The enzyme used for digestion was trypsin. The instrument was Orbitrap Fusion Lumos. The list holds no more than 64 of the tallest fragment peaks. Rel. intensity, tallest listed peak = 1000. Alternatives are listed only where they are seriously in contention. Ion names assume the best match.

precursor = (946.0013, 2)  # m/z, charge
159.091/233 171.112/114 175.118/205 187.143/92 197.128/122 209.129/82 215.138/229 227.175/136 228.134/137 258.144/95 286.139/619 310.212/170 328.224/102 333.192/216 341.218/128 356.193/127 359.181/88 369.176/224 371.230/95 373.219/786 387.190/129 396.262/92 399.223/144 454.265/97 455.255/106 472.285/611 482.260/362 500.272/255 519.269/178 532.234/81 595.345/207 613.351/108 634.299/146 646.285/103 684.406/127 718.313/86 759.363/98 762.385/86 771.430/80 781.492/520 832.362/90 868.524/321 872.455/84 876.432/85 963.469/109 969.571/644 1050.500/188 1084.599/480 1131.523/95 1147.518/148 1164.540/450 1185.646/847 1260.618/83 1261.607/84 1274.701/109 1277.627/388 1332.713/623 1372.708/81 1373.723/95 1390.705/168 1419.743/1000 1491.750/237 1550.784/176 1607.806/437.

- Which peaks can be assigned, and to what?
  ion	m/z
y11+	1185.65
y3+	373.22
y9+	969.57
y12+	1332.71
y4+	472.29
y7+	781.49
y10+	1084.60
y15+	1607.81
y8+	868.52
y1+	175.12
y14+	1550.78
int PLV	310.21
int LI	227.18
b4+	341.22
y3-NH3+	356.19
int VP	197.13
b2+	171.11

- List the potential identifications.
  GLIGMSFTN(+0.98)TSPLVVPTR (confident)
Looks chimeric with: GDILTLLNSSNKDWWK, 2+, precursor 945.49. Ions: b3+ 286.14, y2+ 333.19, b4+ 399.22, b5+ 500.27, y3+ 519.27, b6+ 613.35, y4+ 634.30, y6+ 876.43, y7+ 963.47, y8+ 1050.50, y9+ 1164.54, y10+ 1277.63, y11+ 1390.71, y12+ 1491.75